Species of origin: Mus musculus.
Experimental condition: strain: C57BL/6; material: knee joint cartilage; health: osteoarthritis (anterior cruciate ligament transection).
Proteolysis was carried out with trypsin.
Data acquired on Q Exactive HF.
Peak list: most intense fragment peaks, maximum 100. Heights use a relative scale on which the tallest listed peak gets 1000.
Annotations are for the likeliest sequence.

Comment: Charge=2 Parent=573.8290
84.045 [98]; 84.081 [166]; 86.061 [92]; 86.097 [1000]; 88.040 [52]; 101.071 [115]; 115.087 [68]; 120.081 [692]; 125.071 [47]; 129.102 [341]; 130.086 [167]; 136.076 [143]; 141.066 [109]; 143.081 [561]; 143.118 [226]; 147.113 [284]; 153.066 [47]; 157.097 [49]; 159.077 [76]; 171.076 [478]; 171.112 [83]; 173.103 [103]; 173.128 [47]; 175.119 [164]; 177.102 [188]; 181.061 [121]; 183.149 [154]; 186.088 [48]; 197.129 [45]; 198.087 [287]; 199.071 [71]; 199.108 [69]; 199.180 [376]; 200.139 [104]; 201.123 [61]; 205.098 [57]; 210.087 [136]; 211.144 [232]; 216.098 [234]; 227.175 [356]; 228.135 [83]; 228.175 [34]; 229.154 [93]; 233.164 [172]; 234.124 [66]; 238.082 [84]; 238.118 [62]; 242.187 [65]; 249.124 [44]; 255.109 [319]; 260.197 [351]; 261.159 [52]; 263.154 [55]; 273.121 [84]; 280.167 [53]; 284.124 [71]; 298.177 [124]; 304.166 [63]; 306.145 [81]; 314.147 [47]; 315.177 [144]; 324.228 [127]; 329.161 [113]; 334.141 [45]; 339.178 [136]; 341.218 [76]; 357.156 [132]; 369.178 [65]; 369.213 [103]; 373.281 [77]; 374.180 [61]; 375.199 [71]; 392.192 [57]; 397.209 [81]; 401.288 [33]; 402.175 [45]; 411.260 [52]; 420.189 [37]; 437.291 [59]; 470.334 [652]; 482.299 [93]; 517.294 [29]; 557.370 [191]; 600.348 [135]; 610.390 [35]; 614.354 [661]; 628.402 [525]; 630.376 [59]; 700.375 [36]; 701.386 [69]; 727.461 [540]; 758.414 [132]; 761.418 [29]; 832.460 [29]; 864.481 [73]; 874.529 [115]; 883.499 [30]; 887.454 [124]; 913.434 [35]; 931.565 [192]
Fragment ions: {"y1 +K": 147.113, "y2 +L": 260.197, "y3 +L": 373.281, "y4 +P": 470.334, "y5 +S": 557.370, "y6 +A": 628.402, "y7 +V": 727.461, "y8 +F": 874.529, "y9 +G": 931.565, "b2 +[+57.0215]-GT": 216.098, "b3 +G": 273.121, "b4 +F": 420.189, "b9": 887.454, "y1-H2O": 129.102, "y1-NH3": 130.086, "y2-H2O": 242.187, "y6-H2O": 610.390, "b2-H2O": 198.087, "b3-H2O": 255.109, "b4-H2O": 402.175, "a4": 392.192, "SPL-H2O internal": 280.167, "SPL internal": 298.177, "GFV internal": 304.166, "TGF internal": 306.145, "PLL internal": 324.228, "ASPL internal": 369.213, "GFVA internal": 375.199, "SPLL internal": 411.260, "imm(K-NH3)": 84.081, "imm(L/I)": 86.097, "imm(F)": 120.081}
Rank 1: [+57.0215]-GTGFVASPLLK, probability 0.65